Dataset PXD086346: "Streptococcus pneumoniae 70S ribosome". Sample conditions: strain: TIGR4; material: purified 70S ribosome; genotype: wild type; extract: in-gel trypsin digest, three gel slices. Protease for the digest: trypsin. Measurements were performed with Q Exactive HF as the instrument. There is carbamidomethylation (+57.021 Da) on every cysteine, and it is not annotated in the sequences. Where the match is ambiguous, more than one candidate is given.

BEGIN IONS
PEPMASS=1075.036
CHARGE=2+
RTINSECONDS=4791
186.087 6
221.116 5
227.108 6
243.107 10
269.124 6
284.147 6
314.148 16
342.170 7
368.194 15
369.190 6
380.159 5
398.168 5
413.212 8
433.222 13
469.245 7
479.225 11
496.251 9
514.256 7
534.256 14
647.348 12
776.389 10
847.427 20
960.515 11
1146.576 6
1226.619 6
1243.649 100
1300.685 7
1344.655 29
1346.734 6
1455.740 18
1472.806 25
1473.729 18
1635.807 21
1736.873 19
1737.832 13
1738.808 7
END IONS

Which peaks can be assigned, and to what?
y4 at 433.222, y5 at 534.256, y6 at 647.348, y7 at 776.389, y8 at 847.427, y9 at 960.515, y10 at 1146.576, y11 at 1243.649, y14 at 1635.807, y15 at 1736.873, b5 at 413.212, b6 at 514.256, y11-NH3 at 1226.619, y13-NH3 at 1455.740, b6-H2O at 496.251, int. AN at 186.087, int. GAN at 243.107, int. GANA at 314.148

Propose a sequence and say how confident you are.
VGANATYQTPWLAELTGNSR (firm)

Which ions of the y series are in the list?
y4, y5, y6, y7, y8, y9, y10, y11, y14 and y15.

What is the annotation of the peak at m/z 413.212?
m/z 413.212: b5, the first 5 residues (VGANA), charge 1+.

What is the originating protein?
Sugar ABC transporter, permease protein (SP_0847, A0A0H2UPL3), residues 173 to 192.